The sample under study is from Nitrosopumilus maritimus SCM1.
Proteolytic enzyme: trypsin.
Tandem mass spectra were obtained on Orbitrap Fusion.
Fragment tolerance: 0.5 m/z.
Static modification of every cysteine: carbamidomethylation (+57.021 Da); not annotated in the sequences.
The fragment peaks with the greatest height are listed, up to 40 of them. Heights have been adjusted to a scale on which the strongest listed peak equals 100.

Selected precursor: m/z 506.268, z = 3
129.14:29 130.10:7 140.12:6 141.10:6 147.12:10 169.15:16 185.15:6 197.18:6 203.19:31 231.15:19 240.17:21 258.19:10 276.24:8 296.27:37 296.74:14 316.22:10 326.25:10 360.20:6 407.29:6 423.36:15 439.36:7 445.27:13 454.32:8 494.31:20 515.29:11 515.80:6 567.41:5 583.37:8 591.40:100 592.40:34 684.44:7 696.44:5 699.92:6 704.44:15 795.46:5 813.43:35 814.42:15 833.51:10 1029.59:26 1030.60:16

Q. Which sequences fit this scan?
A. TEEKPVELPAFEK 99%

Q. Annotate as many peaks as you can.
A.
m/z 147.12: y1
m/z 276.24: y2
m/z 423.36: y3
m/z 494.31: y4
m/z 591.40: y5
m/z 296.27: y5 2+
m/z 704.44: y6
m/z 833.51: y7
m/z 1029.59: y9
m/z 515.29: y9 2+
m/z 231.15: b2
m/z 360.20: b3
m/z 684.44: b6
m/z 813.43: b7
m/z 407.29: b7 2+
m/z 129.14: y1-H2O
m/z 258.19: y2-H2O
m/z 567.41: b5-H2O
m/z 795.46: b7-H2O
m/z 203.19: a2
m/z 592.40: y5 iso1
m/z 814.42: b7 iso1
m/z 1030.60: y9 iso1